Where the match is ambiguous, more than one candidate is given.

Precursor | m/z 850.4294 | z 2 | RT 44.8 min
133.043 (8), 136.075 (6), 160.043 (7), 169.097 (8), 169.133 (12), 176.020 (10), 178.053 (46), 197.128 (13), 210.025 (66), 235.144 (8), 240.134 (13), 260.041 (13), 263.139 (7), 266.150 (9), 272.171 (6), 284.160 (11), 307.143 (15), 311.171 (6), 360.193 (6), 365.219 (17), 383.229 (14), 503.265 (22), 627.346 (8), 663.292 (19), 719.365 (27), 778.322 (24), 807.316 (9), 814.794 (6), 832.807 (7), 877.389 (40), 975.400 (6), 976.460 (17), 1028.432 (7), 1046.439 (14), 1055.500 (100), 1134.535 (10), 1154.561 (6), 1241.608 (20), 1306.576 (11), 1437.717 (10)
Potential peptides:
1. VYPVSVPYSSAQSTSK 0.90
Mods: none
Calculated monoisotopic mass: 1698.8465 Da
Precursor error: -1.3 ppm
Bonds covered: 5 of 15
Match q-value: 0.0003
Peak annotations: 1055.50 (y10) | 1154.56 (y11) | 1241.61 (y12) | 1437.72 (y14) | 719.37 (y14 2+) | 263.14 (b2) | 360.19 (b3) | 627.35 (b6-H2O) | 235.14 (a2) | 266.15 (int. PVS-H2O) | 284.16 (int. PVS) | 383.23 (int. PVSV) | 136.08 (immonium Y)

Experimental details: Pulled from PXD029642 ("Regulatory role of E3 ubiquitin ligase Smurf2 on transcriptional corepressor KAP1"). Species: Homo sapiens. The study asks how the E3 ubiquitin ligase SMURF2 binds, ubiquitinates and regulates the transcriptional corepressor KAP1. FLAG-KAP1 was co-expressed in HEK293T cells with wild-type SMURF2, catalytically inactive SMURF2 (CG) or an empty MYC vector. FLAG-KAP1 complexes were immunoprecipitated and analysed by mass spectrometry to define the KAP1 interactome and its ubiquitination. The sample: strain: HEK293T; material: cells; genotype: FLAG-KAP1 overexpression. The proteins were cleaved with trypsin. Instrument used: Q Exactive. Fragmentation used: HCD.